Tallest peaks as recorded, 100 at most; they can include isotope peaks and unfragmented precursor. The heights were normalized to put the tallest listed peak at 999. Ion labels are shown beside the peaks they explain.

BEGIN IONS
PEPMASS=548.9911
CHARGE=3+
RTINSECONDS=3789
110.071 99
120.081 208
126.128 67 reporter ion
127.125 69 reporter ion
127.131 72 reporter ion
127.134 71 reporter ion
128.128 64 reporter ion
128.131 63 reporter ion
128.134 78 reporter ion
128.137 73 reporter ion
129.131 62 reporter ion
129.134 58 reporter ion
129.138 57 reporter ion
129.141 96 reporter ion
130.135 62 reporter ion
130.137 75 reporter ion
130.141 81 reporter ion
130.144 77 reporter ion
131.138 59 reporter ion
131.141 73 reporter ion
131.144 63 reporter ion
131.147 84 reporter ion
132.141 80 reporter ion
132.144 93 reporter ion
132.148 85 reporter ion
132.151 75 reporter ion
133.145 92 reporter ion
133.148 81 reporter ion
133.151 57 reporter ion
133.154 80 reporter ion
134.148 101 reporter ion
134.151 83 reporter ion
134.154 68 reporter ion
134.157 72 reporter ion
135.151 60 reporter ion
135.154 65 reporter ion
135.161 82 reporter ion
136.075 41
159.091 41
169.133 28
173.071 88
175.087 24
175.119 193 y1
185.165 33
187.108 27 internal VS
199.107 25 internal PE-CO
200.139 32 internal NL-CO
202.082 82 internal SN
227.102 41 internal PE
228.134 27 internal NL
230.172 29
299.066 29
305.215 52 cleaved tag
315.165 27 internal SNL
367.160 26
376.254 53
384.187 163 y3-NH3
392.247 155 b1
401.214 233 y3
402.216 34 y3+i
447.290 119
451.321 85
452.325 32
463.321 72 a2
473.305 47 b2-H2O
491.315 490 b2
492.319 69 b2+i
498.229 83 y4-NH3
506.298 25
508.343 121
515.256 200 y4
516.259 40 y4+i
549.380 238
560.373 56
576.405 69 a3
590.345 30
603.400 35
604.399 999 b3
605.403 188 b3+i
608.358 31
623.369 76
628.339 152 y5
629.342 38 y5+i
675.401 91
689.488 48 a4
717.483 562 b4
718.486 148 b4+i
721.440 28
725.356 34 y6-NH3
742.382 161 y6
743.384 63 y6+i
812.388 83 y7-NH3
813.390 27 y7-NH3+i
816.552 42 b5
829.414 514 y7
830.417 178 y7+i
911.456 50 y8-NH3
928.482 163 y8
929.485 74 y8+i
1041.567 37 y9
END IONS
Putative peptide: (tmtpro)-SVLLVSNLNPER (prob. 0.99)
Chemical formula: C66[13C]7H126N18[15N]2O22 | Calculated mass: 1643.9531 Da | Precursor error: -1.0 ppm | Share of listed intensity explained: 83% | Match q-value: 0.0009 | Taxon: Homo sapiens | Neutral mass: 1643.951 Da | Cleavage: one end was not made by the enzyme

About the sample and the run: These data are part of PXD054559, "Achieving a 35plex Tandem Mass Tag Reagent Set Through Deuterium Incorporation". The specimen is from Homo sapiens. Sample details: material: cells. Digestion protease: trypsin. MS/MS fragmentation: HCD.